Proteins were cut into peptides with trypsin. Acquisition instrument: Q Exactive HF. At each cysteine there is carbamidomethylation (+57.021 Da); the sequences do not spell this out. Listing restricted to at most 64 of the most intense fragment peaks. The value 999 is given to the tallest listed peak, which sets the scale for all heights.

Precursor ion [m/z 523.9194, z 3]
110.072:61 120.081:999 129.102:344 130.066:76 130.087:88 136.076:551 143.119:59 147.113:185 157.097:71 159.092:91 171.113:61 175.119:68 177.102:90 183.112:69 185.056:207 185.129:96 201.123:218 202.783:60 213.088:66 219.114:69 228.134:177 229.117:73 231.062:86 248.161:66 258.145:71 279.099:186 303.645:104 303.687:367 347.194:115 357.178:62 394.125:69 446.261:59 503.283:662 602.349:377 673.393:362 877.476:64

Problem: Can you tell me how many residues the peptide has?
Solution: 15 residues.

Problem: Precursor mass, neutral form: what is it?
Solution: 1568.736 Da, from (m/z − 1.00728) × 3.

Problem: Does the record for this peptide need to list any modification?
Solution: Modifications to report: none.

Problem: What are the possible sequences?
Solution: DDYDLAGFAVGVAEK
How sure: 0.99

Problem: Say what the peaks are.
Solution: immonium F 120.081 | y1-H2O 129.102 | y1-NH3 130.087 | immonium Y 136.076 | AV-CO internal 143.119 | y1 147.113 | VG internal 157.097 | AV internal 171.113 | LA internal 185.129 | DL-CO internal 201.123 | FA internal 219.114 | AVG internal 228.134 | DL internal 229.117 | b2 231.062 | y2-H2O 258.145 | DY internal 279.099 | y3 347.194 | DLAG internal 357.178 | b3 394.125 | y4 446.261 | y5 503.283 | y6 602.349 | y7 673.393 | y9 877.476

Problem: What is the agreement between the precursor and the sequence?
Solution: Theoretical m/z 523.9192; mass error +0.3 ppm.